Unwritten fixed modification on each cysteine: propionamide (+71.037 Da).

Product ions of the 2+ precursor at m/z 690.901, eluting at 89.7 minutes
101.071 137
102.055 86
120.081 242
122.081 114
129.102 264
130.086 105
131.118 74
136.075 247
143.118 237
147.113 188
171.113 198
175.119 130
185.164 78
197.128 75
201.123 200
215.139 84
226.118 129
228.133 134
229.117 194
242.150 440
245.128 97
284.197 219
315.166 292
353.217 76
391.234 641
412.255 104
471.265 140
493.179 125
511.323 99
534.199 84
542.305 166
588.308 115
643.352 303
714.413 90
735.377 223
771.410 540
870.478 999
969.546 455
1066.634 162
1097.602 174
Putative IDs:
1. GLLQVVQTARPQA (99%)
Formula: C60H105N19O18
Calculated monoisotopic mass: 1379.7885 Da
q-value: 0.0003
Fragment ions:
* 870.478 = y8
* 771.410 = y7
* 969.546 = y9
* 242.150 = int. LQ
* 643.352 = y6
* 315.166 = y3
* 143.118 = a2
* 284.197 = b3
* 171.113 = b2
* 1097.602 = y10
* 542.305 = y5
* 1066.634 = b10
* 471.265 = y4
* 101.071 = imm. Q
* 228.133 = int. QV
* 226.118 = int. PQ
* 412.255 = b4
* 511.323 = b5

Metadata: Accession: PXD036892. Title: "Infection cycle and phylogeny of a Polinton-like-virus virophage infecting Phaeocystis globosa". The peptides result from digestion with trypsin. Fragmentation mode: HCD.